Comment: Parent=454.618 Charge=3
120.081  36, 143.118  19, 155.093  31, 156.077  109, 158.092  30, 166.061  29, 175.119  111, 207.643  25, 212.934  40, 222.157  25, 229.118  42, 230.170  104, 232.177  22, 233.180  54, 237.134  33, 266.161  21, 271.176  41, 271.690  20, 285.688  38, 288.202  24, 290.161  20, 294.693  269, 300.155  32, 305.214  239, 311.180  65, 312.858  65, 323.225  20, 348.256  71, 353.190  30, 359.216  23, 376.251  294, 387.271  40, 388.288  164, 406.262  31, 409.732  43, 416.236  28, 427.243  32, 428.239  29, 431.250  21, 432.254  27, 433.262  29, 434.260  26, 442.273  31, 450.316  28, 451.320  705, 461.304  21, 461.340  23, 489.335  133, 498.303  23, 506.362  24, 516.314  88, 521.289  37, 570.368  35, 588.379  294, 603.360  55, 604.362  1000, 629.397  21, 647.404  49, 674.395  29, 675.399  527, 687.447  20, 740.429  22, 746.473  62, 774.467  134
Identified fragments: 451.320 is y1 +K(+304.21) | 588.379 is y2 +H | 294.693 is y2^2+ | 687.447 is y3 +V | 376.251 is b1 +(+304.21)-A | 489.335 is b2 +L | 604.362 is b3 +D | 675.399 is b4 +A | 774.467 is b5 +V | 570.368 is y2-18 | 348.256 is a1 | 461.340 is a2 | 647.404 is a4 | 746.473 is a5 | 229.118 is internal LD | 237.134 is internal VH | 300.155 is internal LDA | 305.214 is intact tag
Candidate: (+304.21)-ALDAVHK(+304.21) (secure, 98%)
Formula: C49[13C]14H106N12[15N]4O16 | Monoisotopic mass: 1360.8324 Da | Cleavages seen: 6 of 6 | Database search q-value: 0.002 | Source protein: Transcriptional regulator ATRX (Atrx, A0A8I6GFB1) | Position in protein: 418-424 | Taxon: Rattus norvegicus | Observed mass: 1360.832 Da

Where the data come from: The sample originates from Rattus norvegicus. Protease: trypsin. Which instrument and fragmentation? Orbitrap Fusion and HCD.